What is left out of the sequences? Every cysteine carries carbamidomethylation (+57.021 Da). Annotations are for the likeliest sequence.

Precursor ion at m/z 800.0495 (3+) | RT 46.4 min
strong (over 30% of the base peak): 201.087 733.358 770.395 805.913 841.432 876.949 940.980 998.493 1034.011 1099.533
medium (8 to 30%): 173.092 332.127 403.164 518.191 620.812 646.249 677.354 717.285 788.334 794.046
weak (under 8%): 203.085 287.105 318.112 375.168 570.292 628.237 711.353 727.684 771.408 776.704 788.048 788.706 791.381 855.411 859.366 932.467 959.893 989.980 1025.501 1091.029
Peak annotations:
y19 2+	1034.011
y18 2+	998.493
y15 2+	841.432
y20 2+	1099.533
y16 2+	876.949
b2	201.087
y14 2+	805.913
y17 2+	940.980
y20 3+	733.358
y13 2+	770.395
b3	332.127
y12 2+	677.354
a2	173.092
y11 2+	620.812
b4	403.164
prec-H2O 3+	794.046
b7	717.285
b5	518.191
b6	646.249
y19-NH3 2+	1025.501
internal MAD	318.112
y18-NH3 2+	989.980
y10 2+	570.292
y17-NH3 2+	932.467
y8	855.411
b9	859.366
internal MA	203.085
a4	375.168
y6	711.353
b6-H2O	628.237
Proposed peptides:
1. AEMADQAAAWLTRQGSFQGGFR: 99%
PTMs: none; Chemical formula: C104H156N32O32S; Theoretical neutral mass: 2397.1284 Da; Error: -0.7 ppm; Explained intensity: 94%; Bond coverage: 13 of 21; Residues the ladder does not order: A1-E2, R13-Q14, G15-S16, F17-R22

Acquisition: Sample conditions: run type: standard. Fragmentation was carried out by HCD. Source: synthetic peptides.